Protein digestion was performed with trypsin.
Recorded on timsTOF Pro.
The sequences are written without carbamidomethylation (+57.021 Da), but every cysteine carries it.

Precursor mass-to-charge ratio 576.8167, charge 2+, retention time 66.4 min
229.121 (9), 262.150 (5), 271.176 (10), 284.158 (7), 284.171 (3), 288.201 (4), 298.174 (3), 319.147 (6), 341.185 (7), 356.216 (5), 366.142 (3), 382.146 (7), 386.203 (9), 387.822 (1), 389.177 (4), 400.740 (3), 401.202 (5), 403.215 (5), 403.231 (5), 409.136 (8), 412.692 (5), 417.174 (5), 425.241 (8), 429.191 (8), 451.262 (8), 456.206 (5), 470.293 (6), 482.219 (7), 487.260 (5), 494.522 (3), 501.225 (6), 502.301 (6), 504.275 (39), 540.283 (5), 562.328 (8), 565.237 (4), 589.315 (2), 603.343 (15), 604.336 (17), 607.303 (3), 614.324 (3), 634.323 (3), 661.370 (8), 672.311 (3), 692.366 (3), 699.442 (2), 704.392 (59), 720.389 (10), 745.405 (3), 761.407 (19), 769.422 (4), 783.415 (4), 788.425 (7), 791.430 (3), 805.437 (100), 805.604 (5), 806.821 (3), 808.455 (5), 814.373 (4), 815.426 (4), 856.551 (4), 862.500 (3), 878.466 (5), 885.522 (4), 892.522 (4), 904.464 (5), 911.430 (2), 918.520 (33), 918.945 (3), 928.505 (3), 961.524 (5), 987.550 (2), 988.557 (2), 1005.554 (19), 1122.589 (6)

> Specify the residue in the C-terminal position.
Arginine (R)

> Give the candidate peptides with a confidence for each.
- FSLTTVTDLR (99%)

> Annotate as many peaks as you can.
[(271.176, "y2-NH3"), (288.201, "y2"), (386.203, "y3-NH3"), (403.215, "int SLTT"), (403.231, "y3"), (504.275, "y4"), (603.343, "y5"), (704.392, "y6"), (805.437, "y7"), (918.520, "y8"), (987.550, "y9-H2O"), (988.557, "y9-H2O 13C"), (1005.554, "y9")]

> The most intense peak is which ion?
m/z 805.437 corresponds to y7, i.e. the last 7 residues (TTVTDLR), charge 1+.

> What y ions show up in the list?
y2, y3, y4, y5, y6, y7, y8 and y9.

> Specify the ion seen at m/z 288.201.
m/z 288.201: y2, the last 2 residues (LR), charge 1+.